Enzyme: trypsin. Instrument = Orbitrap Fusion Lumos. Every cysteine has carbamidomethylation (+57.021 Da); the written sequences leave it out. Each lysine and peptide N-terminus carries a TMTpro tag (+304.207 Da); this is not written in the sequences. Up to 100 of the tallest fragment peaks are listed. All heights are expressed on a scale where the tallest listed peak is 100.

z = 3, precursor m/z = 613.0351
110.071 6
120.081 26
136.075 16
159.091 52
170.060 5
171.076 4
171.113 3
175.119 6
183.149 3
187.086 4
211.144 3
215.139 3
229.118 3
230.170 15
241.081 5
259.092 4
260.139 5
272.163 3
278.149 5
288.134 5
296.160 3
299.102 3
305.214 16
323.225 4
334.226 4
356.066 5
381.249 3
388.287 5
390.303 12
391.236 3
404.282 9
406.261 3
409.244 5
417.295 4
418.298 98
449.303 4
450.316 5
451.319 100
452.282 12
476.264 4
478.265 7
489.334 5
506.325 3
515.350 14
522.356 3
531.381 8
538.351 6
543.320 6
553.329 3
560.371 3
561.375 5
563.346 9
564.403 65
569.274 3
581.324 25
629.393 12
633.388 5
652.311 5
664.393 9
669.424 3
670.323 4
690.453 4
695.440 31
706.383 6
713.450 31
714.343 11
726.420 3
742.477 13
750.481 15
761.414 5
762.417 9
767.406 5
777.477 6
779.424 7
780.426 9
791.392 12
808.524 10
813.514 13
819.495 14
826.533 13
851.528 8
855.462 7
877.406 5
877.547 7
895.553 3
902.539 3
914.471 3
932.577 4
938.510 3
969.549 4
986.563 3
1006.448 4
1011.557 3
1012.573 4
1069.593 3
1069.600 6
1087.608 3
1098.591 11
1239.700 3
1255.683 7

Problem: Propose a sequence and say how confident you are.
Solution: LPPTLCTWLK (near certain)

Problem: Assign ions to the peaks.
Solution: y1 at 451.319; b1 at 418.298; y2 at 564.403; imm. W at 159.091; b4 at 713.450; b4-18 at 695.440; whole tag at 305.214; y3 at 750.481; b2 at 515.350; b5 at 826.533; a1 at 390.303; b5-18 at 808.524; y4 at 851.528; b8-18 at 1255.683; b7-18 at 1069.600; internal PPTL at 409.244; internal PPT-18 at 278.149; internal TW-28 at 260.139; internal TW at 288.134; internal PPTLCT at 670.323; b7 at 1087.608; internal PPT at 296.160; internal PPTLC at 569.274; y5 at 1011.557; b6 at 986.563; internal TL at 215.139